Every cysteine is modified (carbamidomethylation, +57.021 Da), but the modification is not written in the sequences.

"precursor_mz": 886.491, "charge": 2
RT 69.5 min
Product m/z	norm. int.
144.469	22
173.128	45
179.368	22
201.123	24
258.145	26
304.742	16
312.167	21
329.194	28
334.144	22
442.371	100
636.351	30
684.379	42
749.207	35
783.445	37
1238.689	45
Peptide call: SLGEFGATLLVAGNIPGR (90%)
Modifications: none; Elemental formula: C79H130N22O24; Calculated monoisotopic mass: 1770.9628 Da; Intensity explained: 43%; Bonds covered: 5 of 17; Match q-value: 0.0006
Peak assignments:
a(2) 173.128
y(7) 684.379
y(8) 783.445
y(3) 329.194
b(3) 258.145
b(2) 201.123
y(3)-NH3 312.167

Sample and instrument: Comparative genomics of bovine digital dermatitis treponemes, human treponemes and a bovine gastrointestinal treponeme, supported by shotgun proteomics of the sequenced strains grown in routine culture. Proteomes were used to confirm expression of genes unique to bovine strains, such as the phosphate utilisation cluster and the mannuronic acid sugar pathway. Experimental condition: material: cell pellet. The digestion used trypsin. Note that the instrument was Q Exactive.